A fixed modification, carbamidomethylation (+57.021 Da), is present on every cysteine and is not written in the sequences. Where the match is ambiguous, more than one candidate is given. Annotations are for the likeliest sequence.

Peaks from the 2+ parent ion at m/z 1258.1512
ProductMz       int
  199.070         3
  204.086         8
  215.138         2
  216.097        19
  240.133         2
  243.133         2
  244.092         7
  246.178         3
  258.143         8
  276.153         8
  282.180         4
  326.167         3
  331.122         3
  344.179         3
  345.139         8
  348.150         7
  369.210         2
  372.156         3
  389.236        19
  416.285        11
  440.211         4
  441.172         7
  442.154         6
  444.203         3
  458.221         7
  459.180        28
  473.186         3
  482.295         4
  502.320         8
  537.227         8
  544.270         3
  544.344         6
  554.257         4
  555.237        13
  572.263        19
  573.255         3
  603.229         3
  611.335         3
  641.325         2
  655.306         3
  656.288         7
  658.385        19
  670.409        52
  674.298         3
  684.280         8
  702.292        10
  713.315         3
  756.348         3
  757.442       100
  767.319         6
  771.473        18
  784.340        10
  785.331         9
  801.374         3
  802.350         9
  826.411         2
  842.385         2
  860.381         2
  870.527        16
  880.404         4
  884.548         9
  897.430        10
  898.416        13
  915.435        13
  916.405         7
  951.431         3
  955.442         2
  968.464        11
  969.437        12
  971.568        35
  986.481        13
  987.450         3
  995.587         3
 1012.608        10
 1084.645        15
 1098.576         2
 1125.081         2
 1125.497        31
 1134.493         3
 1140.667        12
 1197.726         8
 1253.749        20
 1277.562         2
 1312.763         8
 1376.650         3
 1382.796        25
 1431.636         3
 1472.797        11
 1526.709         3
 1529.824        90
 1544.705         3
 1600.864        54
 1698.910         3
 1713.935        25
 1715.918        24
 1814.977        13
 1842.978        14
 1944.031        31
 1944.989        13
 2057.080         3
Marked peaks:
mz,ion
276.15,y2 +EK
389.24,y3 +L
502.32,y4 +L
670.41,y6 +PA
757.44,y7 +S
870.53,y8 +I
971.57,y9 +T
1084.65,y10 +L
1197.73,y11 +L
1312.76,y12 +D
1472.80,y13 +C
1529.82,y14 +G
1600.86,y15 +A
1713.94,y16 +L
1842.98,y17 +E
1944.03,y18 +T
2057.08,y19 +I
216.10,b2 +NT
331.12,b3 +D
459.18,b4 +Q
572.26,b5 +I
802.35,b7 +TE
915.44,b8 +L
986.48,b9 +A
1431.64,b13
1544.71,b14 +L
258.14,y2-H2O
199.07,b2-NH3
441.17,b4-H2O
442.15,b4-NH3
554.26,b5-H2O
555.24,b5-NH3
655.31,b6-H2O
656.29,b6-NH3
784.34,b7-H2O
785.33,b7-NH3
897.43,b8-H2O
898.42,b8-NH3
968.46,b9-H2O
969.44,b9-NH3
1526.71,b14-H2O
544.27,a5
215.14,IT internal
243.13,EL internal
244.09,DQ internal
282.18,PAL internal
326.17,ITE-H2O internal
344.18,ITE internal
345.14,TDQ internal
369.21,ISPA internal
458.22,TDQI internal
Shortlist:
1. NTDQITELAGCDLLTISPALLEK (prob. 99%)
Chemical formula: C108H183N27O39S | Monoisotopic mass: 2514.2887 Da | Precursor mass error: -0.3 ppm | Matched intensity: 69% | Bonds covered: 19 of 22 | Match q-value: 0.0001 | Order taken from the database: N1-T2, P18-A19, E22-K23
Probably co-isolated: VAGTDEEVDAFELQQILNQGLVK, 2+, precursor 1258.65. Ions: y2 246.18, y4 416.29, b5 444.20, y5 544.34, y6 658.39, b7 702.29, y8 884.55, y9 1012.61, b11 1134.49, y10 1140.67, y11 1253.75, y12 1382.80, y15 1715.92, y16 1814.98

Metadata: Origin (species): Trichoplax sp. H2. FASP digestion of pooled Trichoplax (10 or 30 animals), 0.8-3 ug peptide, nanoLC 75 cm C18 column with 460 min gradient, Q Exactive Plus. Cleavage enzyme: trypsin. Fragmentation was carried out by HCD.